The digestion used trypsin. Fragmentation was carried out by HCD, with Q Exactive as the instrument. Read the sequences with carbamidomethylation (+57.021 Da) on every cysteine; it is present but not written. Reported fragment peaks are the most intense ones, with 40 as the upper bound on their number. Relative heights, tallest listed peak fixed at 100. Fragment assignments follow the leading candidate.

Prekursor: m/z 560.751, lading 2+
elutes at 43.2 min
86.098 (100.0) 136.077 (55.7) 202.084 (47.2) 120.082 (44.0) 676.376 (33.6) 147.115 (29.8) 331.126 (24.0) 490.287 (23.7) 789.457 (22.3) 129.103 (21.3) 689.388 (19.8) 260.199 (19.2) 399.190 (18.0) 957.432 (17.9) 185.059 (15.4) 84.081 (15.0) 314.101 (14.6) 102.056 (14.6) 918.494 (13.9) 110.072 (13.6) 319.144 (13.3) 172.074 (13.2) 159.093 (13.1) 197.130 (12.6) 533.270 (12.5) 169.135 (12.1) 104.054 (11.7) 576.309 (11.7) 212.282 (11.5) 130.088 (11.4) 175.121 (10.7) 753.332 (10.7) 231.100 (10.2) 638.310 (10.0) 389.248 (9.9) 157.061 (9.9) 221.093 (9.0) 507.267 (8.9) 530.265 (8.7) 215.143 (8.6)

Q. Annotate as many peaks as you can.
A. 147.115 = y1, 260.199 = y2, 507.267 = y4, 638.310 = y5, 753.332 = y6, 957.432 = y8, 221.093 = b2, 129.103 = y1-H2O, 130.088 = y1-NH3, 84.081 = Imm-K-NH3, 86.098 = Imm-L/I, 104.054 = Imm-M, 120.082 = Imm-F, 136.077 = Imm-Y

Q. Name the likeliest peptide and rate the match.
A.
#1 YGFDMSCIK - 0.99

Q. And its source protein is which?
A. Protein arginine N-methyltransferase 1 (PRMT1, Q99873), residues 220 to 228.

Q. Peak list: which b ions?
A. b2.

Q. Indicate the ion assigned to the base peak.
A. At m/z 86.098 the ion is Imm-L/I, which denotes the immonium ion of leucine or isoleucine.

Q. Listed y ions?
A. y1, y2, y4, y5, y6 and y8.